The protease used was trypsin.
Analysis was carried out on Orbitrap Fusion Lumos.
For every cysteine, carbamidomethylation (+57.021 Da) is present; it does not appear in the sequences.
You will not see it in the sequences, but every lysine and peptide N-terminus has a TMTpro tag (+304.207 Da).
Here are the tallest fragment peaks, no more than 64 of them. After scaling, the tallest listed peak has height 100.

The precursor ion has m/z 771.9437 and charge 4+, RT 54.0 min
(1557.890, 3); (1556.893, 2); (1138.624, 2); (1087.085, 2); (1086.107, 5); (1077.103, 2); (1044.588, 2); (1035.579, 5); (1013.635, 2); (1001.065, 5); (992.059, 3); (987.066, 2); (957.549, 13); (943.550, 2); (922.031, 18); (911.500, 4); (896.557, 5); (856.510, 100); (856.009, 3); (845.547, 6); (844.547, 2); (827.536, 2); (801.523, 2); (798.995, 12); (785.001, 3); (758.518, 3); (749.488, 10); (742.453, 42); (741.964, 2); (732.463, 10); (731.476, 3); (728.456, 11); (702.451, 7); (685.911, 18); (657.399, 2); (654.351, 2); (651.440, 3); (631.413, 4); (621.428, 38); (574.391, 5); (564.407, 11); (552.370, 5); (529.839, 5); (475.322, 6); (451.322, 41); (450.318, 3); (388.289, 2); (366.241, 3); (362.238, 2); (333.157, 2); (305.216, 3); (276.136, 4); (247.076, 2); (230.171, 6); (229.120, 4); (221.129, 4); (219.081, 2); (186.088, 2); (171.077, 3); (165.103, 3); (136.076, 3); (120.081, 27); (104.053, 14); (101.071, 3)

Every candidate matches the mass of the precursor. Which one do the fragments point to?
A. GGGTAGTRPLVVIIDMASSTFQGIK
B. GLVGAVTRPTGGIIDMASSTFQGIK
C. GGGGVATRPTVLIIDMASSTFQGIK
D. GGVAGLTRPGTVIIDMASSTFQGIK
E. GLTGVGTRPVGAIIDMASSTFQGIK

B

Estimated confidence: 99%
Fragment matches: 451.322 y1+; 564.407 y2+; 621.428 y3+; 749.488 y4+; 896.557 y5+; 362.238 b1+; 475.322 b2+; 574.391 b3+; 631.413 b4+; 702.451 b5+; 801.523 b6+; 529.839 b8++; 657.399 b11++; 685.911 b12++; 742.453 b13++; 798.995 b14++; 856.510 b15++; 922.031 b16++; 957.549 b17++; 1001.065 b18++; 1044.588 b19++; 731.476 y4-H2O+; 732.463 y4-NH3+; 992.059 b18-H2O++; 1035.579 b19-H2O++; 1086.107 b20-H2O++; 186.088 internal QG; 219.081 internal DM-CO; 229.120 internal ID; 247.076 internal DM; 276.136 internal FQ; 333.157 internal FQG; 101.071 Q immonium; 104.053 M immonium; 120.081 F immonium; 305.216 cleaved tag
Likely interfering peptide: IGIGLSPAMSYSALVTK, charge 3, m/z 772.79; its peaks: 552.370 y2+; 651.440 y3+; 758.518 b5+; 845.547 b6+; 1013.635 b8+